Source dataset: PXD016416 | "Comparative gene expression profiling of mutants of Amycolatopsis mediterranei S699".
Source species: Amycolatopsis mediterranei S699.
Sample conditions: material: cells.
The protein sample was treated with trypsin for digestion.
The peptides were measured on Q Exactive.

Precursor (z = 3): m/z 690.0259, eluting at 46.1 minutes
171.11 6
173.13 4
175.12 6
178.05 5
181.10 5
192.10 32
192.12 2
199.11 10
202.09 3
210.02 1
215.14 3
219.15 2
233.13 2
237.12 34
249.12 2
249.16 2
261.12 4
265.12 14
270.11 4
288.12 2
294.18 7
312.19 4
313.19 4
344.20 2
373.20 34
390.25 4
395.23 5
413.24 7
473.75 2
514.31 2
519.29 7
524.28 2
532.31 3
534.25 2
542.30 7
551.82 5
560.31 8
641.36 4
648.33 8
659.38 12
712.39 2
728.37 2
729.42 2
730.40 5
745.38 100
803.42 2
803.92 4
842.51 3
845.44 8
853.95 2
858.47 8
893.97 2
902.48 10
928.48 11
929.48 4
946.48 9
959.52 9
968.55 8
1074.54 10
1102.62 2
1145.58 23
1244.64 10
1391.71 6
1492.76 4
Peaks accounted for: y1 +R (175.12), y3 +SK (390.25), y4 +E (519.29), y5 +E (648.33), y6 +P (745.38), y6 2+ (373.20), y7 +I (858.47), y8 +T (959.52), y9 +D (1074.54), y10 +A (1145.58), y11 +V (1244.64), y12 +F (1391.71), y13 +T (1492.76), y14 2+ +L (803.42), y15 2+ +T (853.95), y16 2+ +P (902.48), b2 +YT (265.12), y6-NH3 (728.37), y15-NH3 2+ (845.44), y16-NH3 2+ (893.97), a2 (237.12), internal VA (171.11), internal TP-H2O (181.10), internal TP (199.11), internal TL (215.14), internal TF (249.12), internal ADT-H2O (270.11), internal ADT (288.12), internal PTL-H2O (294.18), internal PTL (312.19), internal TPTL (413.24), internal PTLTF (560.31), internal PTLTFV (659.38)
Assignment: YTPTLTFVADTIPEESKR
Estimated probability: 0.99
Next best: none found
Modified residues: none
Chemical formula: C93H146N22O31
Bonds covered: 15 of 17
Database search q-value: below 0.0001
From protein: Ribosome-binding factor A (rbfA, A0A9R0P270)
Organism: Amycolatopsis mediterranei
Neutral mass: 2067.056 Da
Order not shown by the fragments: Y1-T2, S16-K17